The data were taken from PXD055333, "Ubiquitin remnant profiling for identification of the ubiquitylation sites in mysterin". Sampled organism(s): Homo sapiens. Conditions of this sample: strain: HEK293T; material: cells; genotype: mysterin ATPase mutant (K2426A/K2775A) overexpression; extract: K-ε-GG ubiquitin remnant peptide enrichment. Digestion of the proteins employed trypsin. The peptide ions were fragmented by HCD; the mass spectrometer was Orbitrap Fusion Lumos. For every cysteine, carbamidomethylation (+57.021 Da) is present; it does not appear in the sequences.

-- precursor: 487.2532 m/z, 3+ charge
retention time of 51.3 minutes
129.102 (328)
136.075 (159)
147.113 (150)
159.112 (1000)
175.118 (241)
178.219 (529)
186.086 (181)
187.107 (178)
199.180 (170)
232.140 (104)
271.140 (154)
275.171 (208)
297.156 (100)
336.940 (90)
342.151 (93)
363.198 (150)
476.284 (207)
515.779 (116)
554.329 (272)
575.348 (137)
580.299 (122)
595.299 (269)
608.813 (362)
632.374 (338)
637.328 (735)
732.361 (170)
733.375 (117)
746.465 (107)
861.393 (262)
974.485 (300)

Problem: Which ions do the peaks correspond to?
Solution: 175.12 = y1 +R; 595.30 = y4 +SFW; 732.36 = y5 +H; 861.39 = y6 +E; 974.49 = y7 +I; 608.81 = y8^2 +K[GG]; 637.33 = y9^2 +G; 187.11 = b2 +SV; 159.11 = a2

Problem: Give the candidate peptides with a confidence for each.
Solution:
1. SVGK[GG]IEHSFWR (99%)

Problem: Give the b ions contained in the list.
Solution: b2.

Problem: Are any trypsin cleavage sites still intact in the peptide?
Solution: Zero missed sites.

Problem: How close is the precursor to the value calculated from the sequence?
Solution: A theoretical m/z of 487.2529 puts the error at +0.7 ppm.

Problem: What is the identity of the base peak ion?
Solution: m/z 159.112 is labelled a2, which refers to the first 2 residues (SV), charge 1+, minus CO.